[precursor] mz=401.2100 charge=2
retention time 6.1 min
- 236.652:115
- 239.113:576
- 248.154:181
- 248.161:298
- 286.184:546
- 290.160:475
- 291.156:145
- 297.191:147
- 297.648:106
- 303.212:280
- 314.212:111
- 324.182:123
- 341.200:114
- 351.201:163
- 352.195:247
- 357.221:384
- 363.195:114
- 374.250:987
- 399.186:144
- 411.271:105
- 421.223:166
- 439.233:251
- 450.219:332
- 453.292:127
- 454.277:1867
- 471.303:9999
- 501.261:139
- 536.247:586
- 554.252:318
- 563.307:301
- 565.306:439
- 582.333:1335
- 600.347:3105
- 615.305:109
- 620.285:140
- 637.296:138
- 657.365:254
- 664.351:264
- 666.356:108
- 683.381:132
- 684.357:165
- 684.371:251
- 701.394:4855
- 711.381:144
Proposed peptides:
  HTLSDTK	90%
Modifications: none | Chemical formula: C33H56N10O13 | Precursor mass error: +3.3 ppm | Matched intensity: 12% | Bonds covered: 5 of 6 | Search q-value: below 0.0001 | From protein: M28 Zn-Peptidase (CCNA_00933, A0A0H3C4Z2) | Position in protein: 64-70 | Protein's organism: Caulobacter vibrioides | Precursor neutral mass: 800.405 Da | Order not fixed by the main ion series: T6-K7
What each peak is: 239.113 [b2+], 248.161 [y2+], 352.195 [b3+], 363.195 [y3+], 421.223 [b4-H2O+], 439.233 [b4+], 450.219 [y4+], 536.247 [b5-H2O+], 554.252 [b5+], 563.307 [y5+], 637.296 [b6-H2O+], 664.351 [y6+]
Probable second peptide in the scan: VTEPAKR/2 at m/z 400.74, with 303.212 [y2+], 374.250 [y3+], 471.303 [y4+], 600.347 [y5+], 701.394 [y6+]

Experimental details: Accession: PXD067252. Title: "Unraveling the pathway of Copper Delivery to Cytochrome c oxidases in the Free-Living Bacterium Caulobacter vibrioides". The sample was prepared from Caulobacter vibrioides NA1000. The sample: strain: NA1000; material: whole cells. Protein cleavage by trypsin. The mass spectrometer used for acquisition was timsTOF Pro.